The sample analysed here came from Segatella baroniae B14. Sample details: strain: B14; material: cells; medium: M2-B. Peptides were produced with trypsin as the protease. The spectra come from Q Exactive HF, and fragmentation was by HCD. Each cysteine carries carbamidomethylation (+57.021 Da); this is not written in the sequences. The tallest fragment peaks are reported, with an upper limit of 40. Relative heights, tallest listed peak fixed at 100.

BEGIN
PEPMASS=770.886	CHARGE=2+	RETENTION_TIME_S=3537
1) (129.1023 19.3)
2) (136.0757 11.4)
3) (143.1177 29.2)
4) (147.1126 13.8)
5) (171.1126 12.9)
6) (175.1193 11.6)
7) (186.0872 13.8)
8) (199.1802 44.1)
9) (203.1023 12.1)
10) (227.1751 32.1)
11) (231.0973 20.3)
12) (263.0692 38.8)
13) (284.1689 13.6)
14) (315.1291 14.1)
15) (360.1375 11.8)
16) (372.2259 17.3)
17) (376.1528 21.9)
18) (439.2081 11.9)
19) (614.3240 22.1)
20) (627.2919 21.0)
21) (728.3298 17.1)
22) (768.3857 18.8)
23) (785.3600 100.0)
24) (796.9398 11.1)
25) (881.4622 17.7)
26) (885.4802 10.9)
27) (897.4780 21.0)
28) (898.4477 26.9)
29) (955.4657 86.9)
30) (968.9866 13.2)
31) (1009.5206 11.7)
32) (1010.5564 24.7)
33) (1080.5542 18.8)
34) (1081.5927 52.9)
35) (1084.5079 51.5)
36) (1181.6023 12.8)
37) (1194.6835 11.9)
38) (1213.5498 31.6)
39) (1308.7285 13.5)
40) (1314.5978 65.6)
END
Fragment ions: 175.1193 y1 +R, 627.2919 y5, 785.3600 y7 +GT, 898.4477 y8 +L, 955.4657 y9 +G, 1084.5079 y10 +E, 1213.5498 y11 +E, 1314.5978 y12 +T, 227.1751 b2 +IL, 199.1802 a2, 143.1177 int GL-CO, 171.1126 int GL, 203.1023 int TE-CO, 231.0973 int TE, 360.1375 int TEE, 136.0757 Y immonium
Suggested sequence: ILTEEGLGTSYMAR
Estimated probability: 99%
PTMs: none
Calculated mass: 1539.7603 Da
Explained intensity: 56%
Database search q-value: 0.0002
Observed mass: 1539.757 Da
Apparently also in the isolation window: M[+15.9949]DLDNDGNLNIAIENKLEHK (3+, m/z 771.38): 147.1126 y1, 263.0692 b2, 284.1689 y2, 376.1528 b3, 897.4780 y7, 1010.5564 y8, 1081.5927 y9, 1194.6835 y10, 1308.7285 y11